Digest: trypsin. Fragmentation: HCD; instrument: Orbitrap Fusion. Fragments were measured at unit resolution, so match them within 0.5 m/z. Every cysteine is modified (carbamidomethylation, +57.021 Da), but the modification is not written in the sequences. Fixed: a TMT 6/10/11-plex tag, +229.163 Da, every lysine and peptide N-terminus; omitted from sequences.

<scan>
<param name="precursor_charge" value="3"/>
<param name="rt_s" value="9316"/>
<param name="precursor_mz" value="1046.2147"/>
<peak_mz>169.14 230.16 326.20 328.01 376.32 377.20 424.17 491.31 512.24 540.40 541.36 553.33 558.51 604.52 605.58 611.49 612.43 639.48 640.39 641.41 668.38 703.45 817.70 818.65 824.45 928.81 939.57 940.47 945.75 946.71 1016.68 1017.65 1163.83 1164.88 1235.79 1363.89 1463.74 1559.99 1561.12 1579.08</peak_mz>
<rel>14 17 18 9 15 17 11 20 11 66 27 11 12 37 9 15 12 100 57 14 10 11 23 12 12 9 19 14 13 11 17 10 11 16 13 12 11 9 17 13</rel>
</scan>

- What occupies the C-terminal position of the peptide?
  Lysine, K.

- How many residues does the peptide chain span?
  Its length is 24 residues.

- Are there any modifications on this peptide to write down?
  Yes, namely formylation on S23.

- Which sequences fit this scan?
  FYVPPTQEDGVDPVEAFAQNVLS[Formyl]K (90%)

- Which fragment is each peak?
  b3 639.48
b2 540.40
y3 604.52
b2 iso1 541.36
y5 817.70
y2 491.31
b1 377.20
y7 1016.68
a3 611.49
y1 376.32
y6 945.75
y10 1363.89
y5 iso1 818.65
y8 1163.83
y4 703.45
y7 iso1 1017.65
y3 iso1 605.58
y12 1559.99

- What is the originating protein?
  FACT complex subunit SSRP1 (SSRP1, Q08945), residues 165 to 188.

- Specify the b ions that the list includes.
  b1, b2 and b3.

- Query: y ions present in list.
  y1, y2, y3, y4, y5, y6, y7, y8, y10 and y12.

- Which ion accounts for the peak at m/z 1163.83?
  m/z 1163.83 = y8; the last 8 residues (FAQNVLSK), charge 1+.